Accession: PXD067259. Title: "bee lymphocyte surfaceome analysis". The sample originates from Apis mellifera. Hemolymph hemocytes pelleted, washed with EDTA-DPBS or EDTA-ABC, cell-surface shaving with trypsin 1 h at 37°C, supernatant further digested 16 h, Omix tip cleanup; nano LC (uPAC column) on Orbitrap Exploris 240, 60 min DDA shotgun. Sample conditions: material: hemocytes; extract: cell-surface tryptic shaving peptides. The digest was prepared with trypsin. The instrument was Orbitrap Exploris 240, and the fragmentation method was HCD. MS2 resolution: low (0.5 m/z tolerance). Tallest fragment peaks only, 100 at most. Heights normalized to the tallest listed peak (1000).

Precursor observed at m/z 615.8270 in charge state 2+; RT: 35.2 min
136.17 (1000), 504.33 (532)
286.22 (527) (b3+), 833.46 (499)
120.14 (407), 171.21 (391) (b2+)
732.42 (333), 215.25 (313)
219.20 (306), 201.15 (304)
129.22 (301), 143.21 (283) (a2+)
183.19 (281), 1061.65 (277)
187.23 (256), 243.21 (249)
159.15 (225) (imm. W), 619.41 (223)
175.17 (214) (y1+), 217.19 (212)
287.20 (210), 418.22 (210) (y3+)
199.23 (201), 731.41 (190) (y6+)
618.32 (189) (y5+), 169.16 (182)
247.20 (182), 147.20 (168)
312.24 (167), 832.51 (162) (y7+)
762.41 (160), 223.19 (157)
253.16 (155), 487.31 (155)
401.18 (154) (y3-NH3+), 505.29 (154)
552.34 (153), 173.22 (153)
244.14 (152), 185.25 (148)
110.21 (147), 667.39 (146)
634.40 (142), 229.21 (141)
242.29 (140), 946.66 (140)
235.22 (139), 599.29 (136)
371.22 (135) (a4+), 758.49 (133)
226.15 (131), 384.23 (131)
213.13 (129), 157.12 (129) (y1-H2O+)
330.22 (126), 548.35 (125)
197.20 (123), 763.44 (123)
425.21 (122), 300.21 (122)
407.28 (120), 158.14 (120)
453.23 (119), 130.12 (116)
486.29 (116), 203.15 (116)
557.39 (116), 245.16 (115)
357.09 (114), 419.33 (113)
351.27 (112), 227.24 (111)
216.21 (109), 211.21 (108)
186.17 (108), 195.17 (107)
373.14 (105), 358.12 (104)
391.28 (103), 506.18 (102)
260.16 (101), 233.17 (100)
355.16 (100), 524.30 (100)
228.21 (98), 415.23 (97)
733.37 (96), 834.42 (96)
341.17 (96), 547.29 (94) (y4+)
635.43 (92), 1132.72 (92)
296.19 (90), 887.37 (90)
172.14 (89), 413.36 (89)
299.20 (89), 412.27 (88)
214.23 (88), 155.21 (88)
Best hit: VADLTLAEWGR
Posterior probability: 0.99
Modifications: none
Calculated monoisotopic mass: 1229.6404 Da
Intensity explained: 17%
Bonds covered: 8 of 10
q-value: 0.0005
Source protein: Adenosylhomocysteinase (408368, A0A7M7TER2)
Location: 9-19